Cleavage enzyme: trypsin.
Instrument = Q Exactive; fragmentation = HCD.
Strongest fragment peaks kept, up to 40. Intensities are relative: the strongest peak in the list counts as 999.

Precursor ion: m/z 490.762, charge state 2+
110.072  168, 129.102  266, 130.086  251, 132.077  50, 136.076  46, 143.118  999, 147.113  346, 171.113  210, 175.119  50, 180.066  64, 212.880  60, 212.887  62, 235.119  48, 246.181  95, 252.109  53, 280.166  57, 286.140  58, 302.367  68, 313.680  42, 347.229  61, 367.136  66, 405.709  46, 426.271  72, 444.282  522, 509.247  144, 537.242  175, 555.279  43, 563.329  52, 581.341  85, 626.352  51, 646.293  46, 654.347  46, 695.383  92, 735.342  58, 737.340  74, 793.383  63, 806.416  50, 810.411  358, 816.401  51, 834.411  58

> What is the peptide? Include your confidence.
GLDNHPTVK [near certain, 99%]

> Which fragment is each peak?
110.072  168 imm(H), 129.102  266 y1-H2O, 130.086  251 y1-NH3, 132.077  50 ?, 136.076  46 ?, 143.118  999 a2, 147.113  346 y1, 171.113  210 b2, 175.119  50 ?, 180.066  64 ?, 212.880  60 ?, 212.887  62 ?, 235.119  48 int. HP, 246.181  95 y2, 252.109  53 int. NH, 280.166  57 ?, 286.140  58 b3, 302.367  68 ?, 313.680  42 ?, 347.229  61 y3, 367.136  66 int. DNH, 405.709  46 y7²⁺, 426.271  72 y4-H2O, 444.282  522 y4, 509.247  144 a5, 537.242  175 b5, 555.279  43 ?, 563.329  52 y5-H2O, 581.341  85 y5, 626.352  51 ?, 646.293  46 ?, 654.347  46 ?, 695.383  92 y6, 735.342  58 b7, 737.340  74 ?, 793.383  63 y7-NH3, 806.416  50 a8, 810.411  358 y7, 816.401  51 b8-H2O, 834.411  58 b8

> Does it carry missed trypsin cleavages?
None were missed.

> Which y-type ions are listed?
y1, y2, y3, y4, y5, y6 and y7.